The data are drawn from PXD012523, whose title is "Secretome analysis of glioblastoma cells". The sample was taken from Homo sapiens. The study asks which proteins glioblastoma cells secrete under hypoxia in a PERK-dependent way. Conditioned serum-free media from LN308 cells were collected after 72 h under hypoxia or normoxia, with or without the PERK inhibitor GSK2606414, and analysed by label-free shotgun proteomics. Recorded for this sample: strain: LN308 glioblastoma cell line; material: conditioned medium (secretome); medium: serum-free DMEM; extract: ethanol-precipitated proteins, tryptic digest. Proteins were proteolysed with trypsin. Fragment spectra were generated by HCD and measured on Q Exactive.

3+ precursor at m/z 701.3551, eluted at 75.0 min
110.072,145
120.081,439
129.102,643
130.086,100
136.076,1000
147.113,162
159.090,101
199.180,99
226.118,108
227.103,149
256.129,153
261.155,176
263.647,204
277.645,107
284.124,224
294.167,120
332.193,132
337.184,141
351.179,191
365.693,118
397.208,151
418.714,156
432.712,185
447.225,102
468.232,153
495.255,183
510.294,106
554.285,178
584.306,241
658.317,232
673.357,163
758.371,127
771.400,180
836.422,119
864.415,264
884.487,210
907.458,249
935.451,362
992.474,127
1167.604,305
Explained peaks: 147.113 [y1 +K], 261.155 [y2 +N], 332.193 [y3 +A], 495.255 [y4 +Y], 658.317 [y5 +Y], 771.400 [y6 +L], 884.487 [y7 +L], 1167.604 [y9 +PE[Carbamidomethyl]], 584.306 [y9(2+)], 294.167 [b2 +RH], 554.285 [b4 +PY], 277.645 [b4(2+)], 351.179 [b5(2+) +F], 864.415 [b6 +Y], 432.712 [b6(2+)], 935.451 [b7 +A], 468.232 [b7(2+)], 129.102 [y1-H2O], 130.086 [y1-NH3], 836.422 [a6], 907.458 [a7], 256.129 [internal PE[Carbamidomethyl]-CO], 284.124 [internal PE[Carbamidomethyl]], 397.208 [internal PE[Carbamidomethyl]L], 510.294 [internal PE[Carbamidomethyl]LL], 673.357 [internal PE[Carbamidomethyl]LLY], 110.072 [imm H], 120.081 [imm F], 136.076 [imm Y]
ID: RHPYFYAPE[Carbamidomethyl]LLYYANK
Conf.: likely